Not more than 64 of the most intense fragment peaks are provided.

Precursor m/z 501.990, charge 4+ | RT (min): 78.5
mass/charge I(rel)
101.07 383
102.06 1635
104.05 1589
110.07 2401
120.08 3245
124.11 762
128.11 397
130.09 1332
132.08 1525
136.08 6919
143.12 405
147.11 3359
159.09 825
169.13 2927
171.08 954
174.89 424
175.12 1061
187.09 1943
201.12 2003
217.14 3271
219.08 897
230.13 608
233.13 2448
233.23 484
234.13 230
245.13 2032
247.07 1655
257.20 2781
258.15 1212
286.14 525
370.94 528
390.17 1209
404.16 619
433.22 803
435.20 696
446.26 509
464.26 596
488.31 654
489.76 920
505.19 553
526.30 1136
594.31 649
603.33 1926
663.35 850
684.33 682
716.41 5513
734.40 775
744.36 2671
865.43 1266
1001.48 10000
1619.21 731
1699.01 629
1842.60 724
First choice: IMFPYEDMLMAHHLEK
Match confidence: strong, 90%
Elemental formula: C91H137N21O24S3; Calculated monoisotopic mass: 2003.9307 Da; Share of listed intensity explained: 41%; Cleavages seen: 7 of 15; Source protein: Dynein-1, subspecies f (Dhc98D, Q9VAV5); Observed mass: 2003.931 Da; Order taken from the database: I1-M2, F3-M8, H13-E15
Annotated peaks: 102.06 is imm. E, 104.05 is imm. M, 110.07 is imm. H, 120.08 is imm. F, 130.09 is y1-NH3+, 136.08 is imm. Y, 147.11 is y1+, 217.14 is a2+, 245.13 is b2+, 258.15 is y2-H2O+, 390.17 is internal PYE, 433.22 is y7++, 489.76 is y8++, 505.19 is internal PYED, 526.30 is y4+, 663.35 is y5+, 734.40 is y6+, 865.43 is y7+

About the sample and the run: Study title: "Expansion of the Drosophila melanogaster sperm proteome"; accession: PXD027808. The origin of the sample is Drosophila melanogaster. Conditions of this sample: strain: w1118; material: sperm from seminal vesicles; time: 7 days old; medium: cornmeal medium. The protein sample was treated with trypsin for digestion. The mass spectrometer used for acquisition was Q Exactive.